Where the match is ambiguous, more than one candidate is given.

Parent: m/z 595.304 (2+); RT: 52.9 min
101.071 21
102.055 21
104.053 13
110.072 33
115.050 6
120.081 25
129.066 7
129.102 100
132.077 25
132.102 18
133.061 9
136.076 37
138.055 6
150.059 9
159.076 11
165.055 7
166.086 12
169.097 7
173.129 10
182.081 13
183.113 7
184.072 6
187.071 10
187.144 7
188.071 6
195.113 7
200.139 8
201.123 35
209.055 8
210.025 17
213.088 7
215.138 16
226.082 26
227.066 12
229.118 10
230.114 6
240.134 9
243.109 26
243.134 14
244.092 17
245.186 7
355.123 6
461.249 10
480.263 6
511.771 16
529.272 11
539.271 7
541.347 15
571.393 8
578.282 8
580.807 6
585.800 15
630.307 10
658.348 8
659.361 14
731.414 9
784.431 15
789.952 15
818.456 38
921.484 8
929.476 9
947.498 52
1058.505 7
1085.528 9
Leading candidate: NQESC[Carbamidomethyl]ARVLL, 99%
Monoisotopic mass: 1188.5921 Da | Matched intensity: 25% | Bond coverage: 5 of 9 | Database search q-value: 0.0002 | Order not shown by the fragments: N1-Q2, S4-C5, A6-V8
Interpreted peaks: 947.50 y8, 818.46 y7, 243.11 b2, 226.08 b2-NH3, 102.06 imm(E), 101.07 imm(Q), 132.10 y1, 529.27 y9-H2O(2+), 571.39 y5, 1058.51 b9, 245.19 y2, 355.12 b3-NH3

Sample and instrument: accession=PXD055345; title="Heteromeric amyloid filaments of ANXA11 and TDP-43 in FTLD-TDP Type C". Sample source (organism): Homo sapiens. Conditions of this sample: material: prefrontal cortex, sarkosyl-insoluble filament extract; clinical group: FTLD-TDP type C; extract: sarkosyl-insoluble, chymotrypsin digest; fraction: 1. Digestion: chymotrypsin. Note that the data were acquired on Q Exactive Plus with HCD fragmentation.